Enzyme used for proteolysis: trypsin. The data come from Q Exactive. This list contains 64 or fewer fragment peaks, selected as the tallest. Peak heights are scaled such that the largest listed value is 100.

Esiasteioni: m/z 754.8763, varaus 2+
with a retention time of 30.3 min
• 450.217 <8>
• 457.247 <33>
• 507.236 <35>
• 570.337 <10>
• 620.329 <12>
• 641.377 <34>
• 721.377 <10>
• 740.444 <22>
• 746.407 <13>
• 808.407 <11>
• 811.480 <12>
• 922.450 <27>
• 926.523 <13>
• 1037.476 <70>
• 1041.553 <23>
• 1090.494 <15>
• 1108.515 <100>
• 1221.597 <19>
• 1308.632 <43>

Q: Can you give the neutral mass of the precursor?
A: It comes to 1507.738 Da, via (m/z − 1.00728) × 2.

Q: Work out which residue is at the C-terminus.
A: Lysine, i.e. K.

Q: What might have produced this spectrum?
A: {"SLSLADNSTIGSSEK": 0.99}

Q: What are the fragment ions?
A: [(450.217, "y4"), (620.329, "y6"), (721.377, "y7"), (808.407, "y8"), (922.450, "y9"), (1037.476, "y10"), (1108.515, "y11"), (1221.597, "y12"), (1308.632, "y13"), (1090.494, "y11-H2O")]

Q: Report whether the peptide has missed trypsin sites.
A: Zero.

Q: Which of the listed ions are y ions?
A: y4, y6, y7, y8, y9, y10, y11, y12 and y13.